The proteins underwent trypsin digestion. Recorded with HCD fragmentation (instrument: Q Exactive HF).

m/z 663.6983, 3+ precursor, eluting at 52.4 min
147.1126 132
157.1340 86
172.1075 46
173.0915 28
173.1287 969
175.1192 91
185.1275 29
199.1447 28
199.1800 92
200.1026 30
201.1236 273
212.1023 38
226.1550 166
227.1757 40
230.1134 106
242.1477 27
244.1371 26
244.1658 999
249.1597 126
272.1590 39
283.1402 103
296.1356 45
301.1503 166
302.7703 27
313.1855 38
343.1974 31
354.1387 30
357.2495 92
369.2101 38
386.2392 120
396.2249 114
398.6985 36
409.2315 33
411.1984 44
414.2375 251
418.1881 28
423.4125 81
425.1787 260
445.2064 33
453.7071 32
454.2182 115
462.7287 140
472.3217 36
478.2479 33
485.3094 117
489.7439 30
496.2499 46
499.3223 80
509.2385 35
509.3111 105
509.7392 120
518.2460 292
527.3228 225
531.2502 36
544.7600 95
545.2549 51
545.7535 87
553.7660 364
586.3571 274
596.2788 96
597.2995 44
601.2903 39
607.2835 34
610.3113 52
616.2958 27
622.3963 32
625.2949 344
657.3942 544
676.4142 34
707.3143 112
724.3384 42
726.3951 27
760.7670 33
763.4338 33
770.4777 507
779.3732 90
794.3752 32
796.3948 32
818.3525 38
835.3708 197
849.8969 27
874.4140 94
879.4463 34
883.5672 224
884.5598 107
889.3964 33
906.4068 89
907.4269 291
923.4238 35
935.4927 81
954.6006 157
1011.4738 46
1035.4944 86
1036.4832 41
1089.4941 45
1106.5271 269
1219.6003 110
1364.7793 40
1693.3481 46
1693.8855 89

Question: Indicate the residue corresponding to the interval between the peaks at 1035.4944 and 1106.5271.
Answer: The gap amounts to 71.0327; the matching residue is alanine (A) at residue mass 71.0371.

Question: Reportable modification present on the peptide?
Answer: None to report.

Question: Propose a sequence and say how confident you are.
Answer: SIASHEPGQQALLATGAIPK (prob. 99%)

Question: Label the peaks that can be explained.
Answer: {"147.1126": "y1 +K", "244.1658": "y2 +P", "357.2495": "y3 +I", "485.3094": "y5 +GA", "586.3571": "y6 +T", "657.3942": "y7 +A", "770.4777": "y8 +L", "883.5672": "y9 +L", "954.6006": "y10 +A", "1364.7793": "y14", "201.1236": "b2 +SI", "272.1590": "b3 +A", "496.2499": "b5 +SH", "625.2949": "b6 +E", "779.3732": "b8 +PG", "907.4269": "b9 +Q", "454.2182": "b9^2", "1035.4944": "b10 +Q", "518.2460": "b10^2", "1106.5271": "b11 +A", "553.7660": "b11^2", "1219.6003": "b12 +L", "610.3113": "b12^2", "226.1550": "y2-18", "478.2479": "b5-18", "607.2835": "b6-18", "445.2064": "b9-18^2", "509.2385": "b10-18^2", "509.7392": "b10-17^2", "1089.4941": "b11-17", "544.7600": "b11-18^2", "545.2549": "b11-17^2", "173.1287": "a2", "597.2995": "a6", "157.1340": "int. IA-28", "172.1075": "int. QA-28", "173.0915": "int. AT", "185.1275": "int. IA", "199.1800": "int. LL-28", "200.1026": "int. QA", "212.1023": "int. ATG-18", "227.1757": "int. LL", "230.1134": "int. ATG", "283.1402": "int. PGQ", "296.1356": "int. ASH", "301.1503": "int. ATGA", "313.1855": "int. QAL", "343.1974": "int. LATG", "354.1387": "int. SHE", "411.1984": "int. PGQQ", "425.1787": "int. ASHE"}

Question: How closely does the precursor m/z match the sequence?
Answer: Theoretical m/z = 663.6970, thus error = +2.0 ppm.

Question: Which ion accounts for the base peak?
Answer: The identity of the m/z 244.1658 peak is y2: the last 2 residues (PK), charge 1+.

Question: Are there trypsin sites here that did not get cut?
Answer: Count: 0.

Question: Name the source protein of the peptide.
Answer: Neurochondrin homolog (Neurochondrin, Q9VI25), residues 133 to 152; number of other genes with the same peptide: 1.